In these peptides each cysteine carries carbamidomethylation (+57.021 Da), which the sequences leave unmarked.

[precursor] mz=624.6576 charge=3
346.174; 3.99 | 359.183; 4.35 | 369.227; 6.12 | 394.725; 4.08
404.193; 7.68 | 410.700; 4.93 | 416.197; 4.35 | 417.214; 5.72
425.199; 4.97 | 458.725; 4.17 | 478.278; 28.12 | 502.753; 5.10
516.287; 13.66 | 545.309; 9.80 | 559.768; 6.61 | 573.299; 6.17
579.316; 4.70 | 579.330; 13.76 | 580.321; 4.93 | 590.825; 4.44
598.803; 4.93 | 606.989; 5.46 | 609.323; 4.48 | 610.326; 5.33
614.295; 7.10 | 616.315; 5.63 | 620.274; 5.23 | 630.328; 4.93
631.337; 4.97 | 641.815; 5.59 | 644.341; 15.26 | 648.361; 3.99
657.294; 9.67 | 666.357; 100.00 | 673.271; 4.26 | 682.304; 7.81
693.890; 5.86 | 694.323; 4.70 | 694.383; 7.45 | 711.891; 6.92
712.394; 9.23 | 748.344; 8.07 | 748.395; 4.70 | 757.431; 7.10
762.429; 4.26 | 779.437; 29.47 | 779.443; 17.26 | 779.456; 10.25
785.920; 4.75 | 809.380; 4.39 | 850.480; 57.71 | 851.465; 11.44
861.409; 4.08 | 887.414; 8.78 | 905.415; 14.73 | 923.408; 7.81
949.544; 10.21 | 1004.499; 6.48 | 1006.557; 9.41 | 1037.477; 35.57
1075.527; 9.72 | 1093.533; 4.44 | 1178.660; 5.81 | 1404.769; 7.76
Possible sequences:
  GGTSFPFATGVALSTGFVR [99%]
Elemental formula: C86H130N22O25
Bonds covered: 9 of 18
Peak identities:
ion	m/z
y6	666.36
y8	850.48
y4	478.28
y7	779.44
b10-H2O	905.42
y5	579.33
y9	949.54
y11-H2O^2	545.31
b12-H2O	1075.53
y10	1006.56
y14^2 M+1	712.39
y14-H2O	1404.77
y14^2	711.89
b11-H2O	1004.50
y12	1178.66
internal PFAT	417.21
b7	694.32
b12	1093.53

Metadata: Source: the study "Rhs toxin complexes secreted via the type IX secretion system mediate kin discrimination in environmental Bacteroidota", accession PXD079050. Species sampled: Chryseobacterium nematophagum. Conditions of this sample: material: culture supernatant (secreted proteins); genotype: wild type; time: overnight culture; extract: TCA precipitation. Digested with trypsin. Instrument: timsTOF HT.